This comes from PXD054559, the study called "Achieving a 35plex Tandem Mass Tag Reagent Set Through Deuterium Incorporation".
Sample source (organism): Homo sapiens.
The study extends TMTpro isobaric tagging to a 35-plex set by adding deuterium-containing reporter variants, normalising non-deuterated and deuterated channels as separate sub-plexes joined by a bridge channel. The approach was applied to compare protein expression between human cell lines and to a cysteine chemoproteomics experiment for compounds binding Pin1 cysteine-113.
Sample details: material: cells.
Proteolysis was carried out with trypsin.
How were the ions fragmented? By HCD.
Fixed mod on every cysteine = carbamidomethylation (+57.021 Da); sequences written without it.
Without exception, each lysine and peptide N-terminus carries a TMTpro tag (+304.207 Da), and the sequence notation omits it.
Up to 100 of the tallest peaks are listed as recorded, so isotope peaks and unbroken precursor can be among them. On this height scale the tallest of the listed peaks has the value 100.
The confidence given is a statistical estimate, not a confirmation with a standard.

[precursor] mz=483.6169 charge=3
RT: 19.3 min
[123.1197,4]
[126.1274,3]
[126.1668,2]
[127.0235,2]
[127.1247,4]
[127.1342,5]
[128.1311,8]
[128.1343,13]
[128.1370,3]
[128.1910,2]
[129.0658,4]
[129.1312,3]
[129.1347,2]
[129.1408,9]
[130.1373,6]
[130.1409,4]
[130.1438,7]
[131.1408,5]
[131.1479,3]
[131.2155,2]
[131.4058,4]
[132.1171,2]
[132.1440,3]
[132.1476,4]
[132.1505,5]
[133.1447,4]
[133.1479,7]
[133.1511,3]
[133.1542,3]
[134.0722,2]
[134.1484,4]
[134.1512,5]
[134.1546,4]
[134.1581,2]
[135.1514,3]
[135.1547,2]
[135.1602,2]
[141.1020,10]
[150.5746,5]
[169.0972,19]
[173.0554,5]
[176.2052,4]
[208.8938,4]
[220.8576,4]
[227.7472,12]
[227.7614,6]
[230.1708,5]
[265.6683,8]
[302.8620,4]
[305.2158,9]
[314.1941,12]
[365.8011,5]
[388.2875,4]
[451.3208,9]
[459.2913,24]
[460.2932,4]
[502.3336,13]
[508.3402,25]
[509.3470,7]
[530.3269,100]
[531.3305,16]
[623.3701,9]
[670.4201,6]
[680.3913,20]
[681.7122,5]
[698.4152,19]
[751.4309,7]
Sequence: PGAPAAGDGK (confidence 0.99)
Mods: only the fixed ones; Chemical formula: C51[13C]14H107N13[15N]4O19; Calculated mass: 1447.8280 Da; Intensity explained: 81%; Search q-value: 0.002; Organism: Homo sapiens; Stretches of unproven order: P1-G2, P4-A5
Labelled peaks:
- 530.3269: b3
- 508.3402: y2
- 459.2913: b2
- 680.3913: y4
- 698.4152: b5
- 169.0972: int(AP)
- 531.3305: b3+i
- 128.1343: reporter
- 502.3336: a3
- 141.1020: int(AP-CO)
- 451.3208: y1
- 305.2158: whole tag
- 129.1408: reporter
- 623.3701: y3
- 128.1311: reporter
- 509.3470: y2+i
- 130.1438: reporter
- 751.4309: y5
- 133.1479: reporter
- 130.1373: reporter
- 670.4201: a5
- 127.1342: reporter
- 173.0554: int(GD)
- 132.1505: reporter
- 131.1408: reporter
- 134.1512: reporter
- 460.2932: b2+i
- 127.1247: reporter
- 133.1447: reporter
- 134.1546: reporter
- 132.1476: reporter
- 134.1484: reporter
- 130.1409: reporter
- 129.0658: int(GA)
- 132.1440: reporter
- 126.1274: reporter
- 129.1312: reporter
- 128.1370: reporter
- 133.1511: reporter
- 133.1542: reporter
- 135.1514: reporter
- 131.1479: reporter
- 134.1581: reporter
- 135.1602: reporter
- 135.1547: reporter
- 129.1347: reporter